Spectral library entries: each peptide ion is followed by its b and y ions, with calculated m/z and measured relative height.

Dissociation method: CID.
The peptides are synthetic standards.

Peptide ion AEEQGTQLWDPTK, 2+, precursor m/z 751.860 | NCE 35
248.160 ... 40 [y2];
330.130 ... 63 [b3];
345.213 ... 632 [y3];
380.205 ... 27 [y6(2+)];
444.235 ... 11 [y7(2+)];
458.188 ... 101 [b4];
460.240 ... 999 [y4];
515.210 ... 60 [b5];
523.269 ... 11 [y9(2+)];
587.299 ... 123 [y10(2+)];
616.257 ... 93 [b6];
646.320 ... 660 [y5];
651.820 ... 421 [y11(2+)];
716.341 ... 70 [y12(2+)];
744.316 ... 92 [b7];
759.404 ... 378 [y6];
857.400 ... 343 [b8];
887.462 ... 278 [y7];
988.510 ... 191 [y8];
1043.479 ... 814 [b9];
1045.531 ... 631 [y9];
1158.506 ... 568 [b10];
1173.590 ... 203 [y10];
1255.559 ... 5 [b11];
1302.632 ... 81 [y11];
1356.607 ... 106 [b12]

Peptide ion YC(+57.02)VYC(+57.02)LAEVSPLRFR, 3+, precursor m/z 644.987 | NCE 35
296.190 ... 18 [y4(2+)];
322.187 ... 2 [y2];
324.101 ... 163 [b2];
344.716 ... 5 [y5(2+)];
388.232 ... 9 [y6(2+)];
423.170 ... 65 [b3];
437.767 ... 25 [y7(2+)];
478.288 ... 2 [y3];
502.288 ... 22 [y8(2+)];
537.806 ... 52 [y9(2+)];
586.233 ... 12 [b4];
591.373 ... 15 [y4];
594.348 ... 54 [y10(2+)];
674.364 ... 106 [y11(2+)];
688.425 ... 2 [y5];
746.264 ... 5 [b5];
755.895 ... 965 [y12(2+)];
775.457 ... 9 [y6];
805.430 ... 986 [y13(2+)];
806.387 ... 999 [b13(2+)];
859.348 ... 7 [b6];
874.526 ... 7 [y7];
885.445 ... 231 [y14(2+)];
930.385 ... 3 [b7];
1003.568 ... 1 [y8];
1059.427 ... 4 [b8];
1074.605 ... 1 [y9];
1158.496 ... 3 [b9];
1187.690 ... 1 [y10];
1245.528 ... 1 [b10]

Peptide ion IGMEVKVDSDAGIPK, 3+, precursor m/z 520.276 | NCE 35
147.113 ... 1 [y1];
171.113 ... 36 [b2];
179.128 ... 1 [y3(2+)];
243.158 ... 5 [y5(2+)];
244.166 ... 70 [y2];
300.671 ... 6 [y6(2+)];
302.153 ... 13 [b3];
329.683 ... 3 [b6(2+)];
344.187 ... 8 [y7(2+)];
357.250 ... 7 [y3];
379.217 ... 6 [b7(2+)];
401.701 ... 13 [y8(2+)];
414.271 ... 41 [y4];
431.196 ... 32 [b4];
436.731 ... 43 [b8(2+)];
451.235 ... 13 [y9(2+)];
480.247 ... 8 [b9(2+)];
485.308 ... 61 [y5];
515.282 ... 5 [y10(2+)];
530.264 ... 18 [b5];
537.760 ... 22 [b10(2+)];
564.817 ... 121 [y11(2+)];
573.279 ... 24 [b11(2+)];
600.335 ... 29 [y6];
601.790 ... 17 [b12(2+)];
629.338 ... 206 [y12(2+)];
658.332 ... 47 [b13(2+)];
658.359 ... 47 [b6];
687.367 ... 54 [y7];
694.858 ... 558 [y13(2+)];
706.858 ... 13 [b14(2+)];
723.369 ... 999 [y14(2+)];
757.428 ... 8 [b7];
802.394 ... 33 [y8];
872.455 ... 6 [b8];
901.463 ... 21 [y9];
959.487 ... 2 [b9];
1029.557 ... 3 [y10];
1074.514 ... 1 [b10];
1128.626 ... 1 [y11];
1145.551 ... 9 [b11];
1202.572 ... 14 [b12];
1257.668 ... 1 [y12];
1315.656 ... 1 [b13]

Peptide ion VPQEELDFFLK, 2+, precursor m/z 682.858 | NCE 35
197.128 ... 4 [b2];
260.197 ... 12 [y2];
325.187 ... 7 [b3];
407.265 ... 28 [y3];
454.230 ... 19 [b4];
456.247 ... 4 [y7(2+)];
554.334 ... 122 [y4];
583.272 ... 25 [b5];
584.798 ... 27 [y9(2+)];
633.324 ... 999 [y10(2+)];
669.361 ... 56 [y5];
696.356 ... 9 [b6];
782.445 ... 57 [y6];
811.383 ... 80 [b7];
911.487 ... 65 [y7];
958.452 ... 16 [b8];
1040.530 ... 105 [y8];
1105.520 ... 19 [b9];
1168.589 ... 87 [y9];
1218.604 ... 19 [b10];
1265.641 ... 7 [y10]

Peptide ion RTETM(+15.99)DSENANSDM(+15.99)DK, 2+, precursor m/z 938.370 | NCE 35
262.140 ... 6 [y2];
387.199 ... 82 [b3];
409.175 ... 223 [y3];
488.246 ... 44 [b4];
524.202 ... 68 [y4];
540.717 ... 5 [b9(2+)];
576.235 ... 27 [b10(2+)];
611.234 ... 110 [y5];
633.257 ... 23 [b11(2+)];
635.282 ... 53 [b5];
725.277 ... 126 [y6];
734.286 ... 28 [b13(2+)];
750.309 ... 999 [b6];
796.314 ... 112 [y7];
837.341 ... 93 [b7];
910.357 ... 260 [y8];
966.383 ... 293 [b8];
1039.400 ... 42 [y9];
1080.426 ... 148 [b9];
1126.432 ... 899 [y10];
1151.463 ... 268 [b10];
1241.459 ... 23 [y11];
1265.506 ... 197 [b11];
1352.538 ... 68 [b12];
1388.494 ... 7 [y12];
1467.565 ... 397 [b13];
1489.542 ... 67 [y13];
1614.601 ... 28 [b14];
1618.584 ... 15 [y14];
1719.632 ... 15 [y15];
1729.628 ... 133 [b15]

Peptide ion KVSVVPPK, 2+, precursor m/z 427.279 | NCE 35
147.113 ... 122 [y1];
207.639 ... 12 [b4(2+)];
228.171 ... 138 [b2];
244.166 ... 116 [y2];
257.173 ... 23 [b5(2+)];
270.181 ... 39 [y5(2+)];
313.697 ... 376 [y6(2+)];
315.203 ... 66 [b3];
341.218 ... 92 [y3];
354.226 ... 58 [b7(2+)];
363.231 ... 125 [y7(2+)];
414.271 ... 85 [b4];
440.287 ... 24 [y4];
513.340 ... 449 [b5];
539.355 ... 142 [y5];
610.392 ... 217 [b6];
626.387 ... 999 [y6];
707.445 ... 194 [b7];
725.456 ... 115 [y7]

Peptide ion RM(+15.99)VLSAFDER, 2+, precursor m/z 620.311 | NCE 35
175.119 ... 25 [y1];
304.144 ... 999 [b2];
304.162 ... 999 [y2];
403.212 ... 9 [b3];
411.221 ... 1 [b7(2+)];
419.188 ... 3 [y3];
419.209 ... 3 [y7(2+)];
516.296 ... 16 [b4];
533.255 ... 3 [b9(2+)];
542.261 ... 9 [y9(2+)];
566.257 ... 11 [y4];
603.328 ... 44 [b5];
637.294 ... 5 [y5];
674.365 ... 14 [b6];
724.326 ... 14 [y6];
821.434 ... 23 [b7];
837.410 ... 8 [y7];
936.461 ... 714 [b8];
936.479 ... 714 [y8];
1065.503 ... 70 [b9];
1083.514 ... 25 [y9]

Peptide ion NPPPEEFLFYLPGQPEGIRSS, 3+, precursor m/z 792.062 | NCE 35
260.148 ... 1 [y5(2+)];
309.156 ... 1 [b3];
349.183 ... 159 [y3];
373.196 ... 134 [y7(2+)];
406.208 ... 10 [b4];
437.225 ... 17 [y8(2+)];
462.267 ... 35 [y4];
514.262 ... 999 [y10(2+)];
519.289 ... 78 [y5];
535.251 ... 17 [b5];
570.804 ... 199 [y11(2+)];
648.331 ... 51 [y6];
652.336 ... 37 [y12(2+)];
664.294 ... 21 [b6];
725.870 ... 156 [y13(2+)];
745.384 ... 645 [y7];
811.362 ... 24 [b7];
873.442 ... 41 [y8];
920.467 ... 5 [y16(2+)];
924.446 ... 80 [b8];
930.464 ... 75 [y9];
1027.517 ... 768 [y10];
1033.515 ... 6 [y18(2+)];
1071.515 ... 237 [b9];
1130.568 ... 4 [y20(2+)];
1140.601 ... 34 [y11];
1234.578 ... 249 [b10];
1303.664 ... 10 [y12];
1347.662 ... 266 [b11];
1444.715 ... 1 [b12];
1629.795 ... 22 [b14]

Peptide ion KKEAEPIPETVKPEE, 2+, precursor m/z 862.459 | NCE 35
257.197 ... 16 [b2];
277.103 ... 9 [y2];
374.156 ... 450 [y3];
386.240 ... 25 [b3];
416.208 ... 1 [y7(2+)];
447.258 ... 2 [b8(2+)];
457.277 ... 44 [b4];
464.735 ... 4 [y8(2+)];
502.251 ... 211 [y4];
521.277 ... 1 [y9(2+)];
562.303 ... 15 [b10(2+)];
569.803 ... 6 [y10(2+)];
586.320 ... 347 [b5];
601.319 ... 37 [y5];
611.838 ... 47 [b11(2+)];
634.324 ... 6 [y11(2+)];
675.885 ... 113 [b12(2+)];
683.372 ... 29 [b6];
702.367 ... 87 [y6];
724.411 ... 41 [b13(2+)];
734.364 ... 10 [y13(2+)];
788.933 ... 240 [b14(2+)];
796.456 ... 722 [b7];
798.412 ... 530 [y14(2+)];
831.409 ... 29 [y7];
893.509 ... 18 [b8];
928.462 ... 670 [y8];
1022.552 ... 150 [b9];
1041.546 ... 22 [y9];
1123.599 ... 55 [b10];
1138.599 ... 703 [y10];
1222.668 ... 442 [b11];
1267.642 ... 58 [y11];
1338.679 ... 101 [y12];
1350.763 ... 999 [b12];
1467.721 ... 128 [y13];
1576.858 ... 2 [b14];
1595.816 ... 7 [y14]

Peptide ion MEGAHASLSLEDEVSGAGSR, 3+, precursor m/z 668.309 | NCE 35
224.119 ... 14 [y5(2+)];
261.090 ... 77 [b2];
262.151 ... 65 [y2];
299.126 ... 4 [b6(2+)];
318.112 ... 16 [b3];
319.172 ... 214 [y3];
381.691 ... 56 [y8(2+)];
389.149 ... 37 [b4];
390.210 ... 163 [y4];
399.184 ... 142 [b8(2+)];
439.204 ... 108 [y9(2+)];
447.231 ... 853 [y5];
499.242 ... 86 [b10(2+)];
503.725 ... 265 [y10(2+)];
526.208 ... 119 [b5];
534.263 ... 999 [y6];
560.267 ... 122 [y11(2+)];
563.763 ... 327 [b11(2+)];
603.784 ... 197 [y12(2+)];
621.277 ... 350 [b12(2+)];
633.331 ... 541 [y7];
660.326 ... 768 [y13(2+)];
684.277 ... 65 [b7];
685.798 ... 527 [b13(2+)];
735.332 ... 904 [b14(2+)];
739.360 ... 19 [y15(2+)];
762.374 ... 193 [y8];
778.849 ... 624 [b15(2+)];
797.361 ... 95 [b8];
807.890 ... 209 [y16(2+)];
842.878 ... 280 [b17(2+)];
843.408 ... 254 [y17(2+)];
871.388 ... 186 [b18(2+)];
871.919 ... 206 [y18(2+)];
877.401 ... 288 [y9];
884.393 ... 166 [b9];
914.905 ... 188 [b19(2+)];
936.440 ... 124 [y19(2+)];
997.477 ... 70 [b10];
1006.444 ... 90 [y10];
1126.520 ... 81 [b11];
1370.589 ... 32 [b13];
1469.658 ... 9 [b14]

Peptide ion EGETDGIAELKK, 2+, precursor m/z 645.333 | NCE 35
187.071 ... 6 [b2];
275.208 ... 67 [y2];
316.114 ... 85 [b3];
351.231 ... 3 [y6(2+)];
388.292 ... 195 [y3];
417.162 ... 43 [b4];
437.256 ... 43 [y8(2+)];
487.779 ... 225 [y9(2+)];
517.334 ... 177 [y4];
532.189 ... 218 [b5];
552.301 ... 121 [y10(2+)];
572.280 ... 117 [b11(2+)];
580.812 ... 398 [y11(2+)];
588.372 ... 578 [y5];
589.210 ... 180 [b6];
701.456 ... 59 [y6];
702.294 ... 70 [b7];
758.477 ... 999 [y7];
773.331 ... 34 [b8];
873.504 ... 241 [y8];
902.374 ... 90 [b9];
974.552 ... 261 [y9];
1015.458 ... 81 [b10];
1103.594 ... 7 [y10];
1143.553 ... 96 [b11];
1160.616 ... 11 [y11]